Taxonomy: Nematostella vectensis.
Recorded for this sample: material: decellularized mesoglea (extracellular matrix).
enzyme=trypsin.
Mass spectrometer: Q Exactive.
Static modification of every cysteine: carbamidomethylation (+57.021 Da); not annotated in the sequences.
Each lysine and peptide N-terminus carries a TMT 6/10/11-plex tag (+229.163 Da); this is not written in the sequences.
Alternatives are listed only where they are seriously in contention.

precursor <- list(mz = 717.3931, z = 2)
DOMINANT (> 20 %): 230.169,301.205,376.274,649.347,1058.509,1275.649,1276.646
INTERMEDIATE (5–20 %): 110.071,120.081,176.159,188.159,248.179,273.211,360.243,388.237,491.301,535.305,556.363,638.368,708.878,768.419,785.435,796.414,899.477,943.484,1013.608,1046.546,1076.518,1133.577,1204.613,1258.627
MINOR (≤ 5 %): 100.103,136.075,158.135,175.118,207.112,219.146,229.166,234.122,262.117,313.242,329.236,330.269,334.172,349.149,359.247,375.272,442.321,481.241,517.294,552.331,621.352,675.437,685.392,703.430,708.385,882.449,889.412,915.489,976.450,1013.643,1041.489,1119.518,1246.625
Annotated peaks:
376.27,y1
491.30,y2
638.37,y3
785.44,y4
899.48,y5
1046.55,y6
1133.58,y7
301.21,b1
388.24,b2
535.31,b3
649.35,b4
796.41,b5
943.48,b6
1058.51,b7
359.25,y1-NH3
882.45,y5-NH3
517.29,b3-H2O
1041.49,b7-NH3
273.21,a1
360.24,a2
621.35,a4
768.42,a5
915.49,a6
708.39,precursor-H2O++
708.88,precursor-NH3++
234.12,int(FN-CO)
262.12,int(FN)
349.15,int(SFN)
120.08,F immonium
230.17,intact tag
Possible sequences: {"ASFNFFDK": "confident"}
Mods: only the fixed ones
Elemental formula: C63[13C]8H102N12[15N]2O17
Calculated monoisotopic mass: 1432.7756 Da
Explained intensity: 66%
Bonds covered: 7 of 7